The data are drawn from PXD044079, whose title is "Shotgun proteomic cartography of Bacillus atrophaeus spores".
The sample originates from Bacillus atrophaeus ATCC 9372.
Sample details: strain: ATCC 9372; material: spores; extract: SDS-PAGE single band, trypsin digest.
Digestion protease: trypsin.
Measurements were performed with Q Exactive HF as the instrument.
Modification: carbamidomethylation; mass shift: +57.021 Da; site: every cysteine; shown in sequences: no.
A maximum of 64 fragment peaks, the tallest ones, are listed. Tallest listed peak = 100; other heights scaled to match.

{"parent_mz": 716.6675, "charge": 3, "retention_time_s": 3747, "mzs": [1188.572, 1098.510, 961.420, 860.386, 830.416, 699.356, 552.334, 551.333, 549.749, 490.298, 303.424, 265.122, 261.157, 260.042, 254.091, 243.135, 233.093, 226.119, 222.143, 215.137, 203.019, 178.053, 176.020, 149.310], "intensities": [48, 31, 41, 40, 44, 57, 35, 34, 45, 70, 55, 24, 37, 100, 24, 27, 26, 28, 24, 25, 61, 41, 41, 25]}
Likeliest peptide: MEKNWYVVHTYSGYENK - very likely, 90%
PTMs: none; Chemical formula: C98H138N24O29S; Precursor mass error: +1.1 ppm; Matched intensity: 19%; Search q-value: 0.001; Protein: Transcription termination/antitermination protein NusG (nusG, A0ABM5M3M5); Protein's organism: Bacillus atrophaeus; Observed mass: 2146.981 Da
Peak annotations: {"233.093": "a2", "261.157": "y2", "549.749": "y9(2+)", "860.386": "y7", "961.420": "y8"}